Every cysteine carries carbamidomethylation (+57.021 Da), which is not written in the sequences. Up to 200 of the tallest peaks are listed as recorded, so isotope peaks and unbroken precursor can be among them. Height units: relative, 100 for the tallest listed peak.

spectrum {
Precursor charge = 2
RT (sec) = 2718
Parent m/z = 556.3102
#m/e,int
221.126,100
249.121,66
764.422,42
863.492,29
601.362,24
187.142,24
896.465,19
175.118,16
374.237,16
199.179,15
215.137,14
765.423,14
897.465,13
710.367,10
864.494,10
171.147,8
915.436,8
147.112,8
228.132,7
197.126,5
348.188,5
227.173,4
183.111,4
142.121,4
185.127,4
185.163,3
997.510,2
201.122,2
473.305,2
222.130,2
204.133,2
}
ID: TFVYGAVGIGK - 99%
Calculated monoisotopic mass: 1110.6073 Da | Precursor error: -1.3 ppm | Matched intensity: 68% | Bond coverage: 7 of 10 | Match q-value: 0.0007 | Residues the ladder does not order: T1-F2, G5-A6, G8-I9
Peaks accounted for: 221.13 a2; 249.12 b2; 764.42 y8; 863.49 y9; 601.36 y7; 374.24 y4; 765.42 y8+i; 864.49 y9+i; 147.11 y1; 228.13 internal-GAV; 348.19 b3; 473.31 y5; 222.13 a2+i; 204.13 y2

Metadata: The proteins were cleaved with trypsin. Spectra were acquired on Q Exactive.